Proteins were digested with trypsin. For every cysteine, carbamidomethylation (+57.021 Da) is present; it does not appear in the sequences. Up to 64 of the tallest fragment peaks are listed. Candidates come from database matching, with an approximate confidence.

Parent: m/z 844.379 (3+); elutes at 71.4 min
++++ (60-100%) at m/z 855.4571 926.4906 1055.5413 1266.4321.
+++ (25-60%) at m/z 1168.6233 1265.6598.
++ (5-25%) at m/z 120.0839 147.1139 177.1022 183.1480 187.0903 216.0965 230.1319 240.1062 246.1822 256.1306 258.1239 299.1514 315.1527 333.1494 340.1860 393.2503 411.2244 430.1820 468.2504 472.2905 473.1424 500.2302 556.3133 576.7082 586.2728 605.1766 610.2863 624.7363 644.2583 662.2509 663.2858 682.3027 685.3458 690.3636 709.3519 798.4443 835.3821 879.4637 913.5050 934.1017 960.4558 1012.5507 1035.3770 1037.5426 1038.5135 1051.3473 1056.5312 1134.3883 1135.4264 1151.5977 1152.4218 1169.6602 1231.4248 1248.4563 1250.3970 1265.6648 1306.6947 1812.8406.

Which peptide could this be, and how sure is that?
AWGSEMNCDTNPLEAGLEYFVK
ID confidence: confident

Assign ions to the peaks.
y9+ 1055.54
y7+ 855.46
y8+ 926.49
b11+ 1266.43
y10+ 1168.62
internal-PLE 340.19
y6+ 798.44
b2+ 258.12
y5+ 685.35
b10+ 1152.42
b6+ 662.25
y4+ 556.31
y3+ 393.25
b11-H2O+ 1248.46
a2+ 230.13
b9+ 1051.35
internal-PLEA 411.22
b10-H2O+ 1134.39
y1+ 147.11
y9-NH3+ 1038.51
b6-H2O+ 644.26
y10-NH3+ 1151.60
y9-H2O+ 1037.54
y2+ 246.18
internal-TN 216.10
y12++ 690.36
y11+ 1265.66